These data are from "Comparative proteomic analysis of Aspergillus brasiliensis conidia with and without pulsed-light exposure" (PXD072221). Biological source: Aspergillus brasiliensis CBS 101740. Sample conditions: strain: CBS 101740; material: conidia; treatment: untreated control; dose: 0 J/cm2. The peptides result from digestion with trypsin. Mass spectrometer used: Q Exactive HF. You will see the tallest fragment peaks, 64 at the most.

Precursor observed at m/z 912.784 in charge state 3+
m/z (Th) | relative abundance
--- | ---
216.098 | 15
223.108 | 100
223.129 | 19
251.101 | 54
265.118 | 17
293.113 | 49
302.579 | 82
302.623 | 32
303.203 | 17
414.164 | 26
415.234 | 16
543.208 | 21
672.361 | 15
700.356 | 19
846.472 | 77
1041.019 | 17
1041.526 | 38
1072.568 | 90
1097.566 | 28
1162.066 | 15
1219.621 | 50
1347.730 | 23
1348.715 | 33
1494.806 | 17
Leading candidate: SYYELGASELEFKFPEPGFLEGVK, good
Modified residues: none
Bond coverage: 10 of 23
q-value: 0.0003
Taxon: Aspergillus brasiliensis
Precursor neutral mass: 2735.330 Da
Fragment assignments:
216.098 internal-GAS
223.108 a2
251.101 b2
265.118 internal-YE-CO
293.113 internal-YE
303.203 y3
414.164 b3
415.234 y8-NH3^2
543.208 b4
846.472 y8
1041.019 y19^2
1041.526 y19^2 iso1
1072.568 y10
1097.566 y20^2
1219.621 y11
1347.730 y12
1494.806 y13